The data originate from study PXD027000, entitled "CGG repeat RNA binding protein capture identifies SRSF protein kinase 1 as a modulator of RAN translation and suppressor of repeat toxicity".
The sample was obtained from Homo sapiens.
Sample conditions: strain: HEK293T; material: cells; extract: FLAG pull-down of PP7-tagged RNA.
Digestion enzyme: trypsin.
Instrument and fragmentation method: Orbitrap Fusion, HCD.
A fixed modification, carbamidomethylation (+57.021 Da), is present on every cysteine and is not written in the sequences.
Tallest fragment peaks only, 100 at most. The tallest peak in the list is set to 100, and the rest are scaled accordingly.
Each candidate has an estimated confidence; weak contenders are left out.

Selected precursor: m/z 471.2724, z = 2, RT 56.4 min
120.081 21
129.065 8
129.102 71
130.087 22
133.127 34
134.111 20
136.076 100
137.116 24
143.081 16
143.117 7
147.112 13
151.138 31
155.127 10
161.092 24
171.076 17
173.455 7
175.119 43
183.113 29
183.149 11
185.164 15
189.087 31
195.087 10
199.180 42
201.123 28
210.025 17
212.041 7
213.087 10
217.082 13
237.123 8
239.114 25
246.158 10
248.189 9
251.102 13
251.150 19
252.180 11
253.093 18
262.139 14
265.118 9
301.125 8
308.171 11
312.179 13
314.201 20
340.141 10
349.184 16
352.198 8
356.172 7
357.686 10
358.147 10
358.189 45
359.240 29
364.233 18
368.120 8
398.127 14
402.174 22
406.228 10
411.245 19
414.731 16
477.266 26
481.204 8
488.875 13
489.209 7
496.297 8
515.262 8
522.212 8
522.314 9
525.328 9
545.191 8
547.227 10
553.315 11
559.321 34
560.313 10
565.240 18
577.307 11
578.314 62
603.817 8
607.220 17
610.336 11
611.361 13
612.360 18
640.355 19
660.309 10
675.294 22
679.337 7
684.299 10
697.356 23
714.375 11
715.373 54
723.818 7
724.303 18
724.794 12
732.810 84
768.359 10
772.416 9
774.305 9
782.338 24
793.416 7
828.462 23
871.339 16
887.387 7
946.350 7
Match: ILHTYYK(+4.03) (confidence 0.99)
Molecular formula: C46H64[2H]4N10O11; Monoisotopic mass: 940.5320 Da; Share of listed intensity explained: 32%; Bond coverage: 6 of 6; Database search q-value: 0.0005; Precursor neutral mass: 940.530 Da; Order not fixed by the main ion series: none
Annotated peaks:
133.127 → y1-18
134.111 → y1-17
136.076 → imm. Y
151.138 → y1
199.180 → a2
314.201 → y2
349.184 → y5-18^2+
352.198 → LHT internal
358.189 → y5^2+
364.233 → b3
414.731 → y6^2+
477.266 → y3
515.262 → LHTY internal
565.240 → HTYY internal
578.314 → y4
610.336 → b5-18
697.356 → y5-18
715.373 → y5
828.462 → y6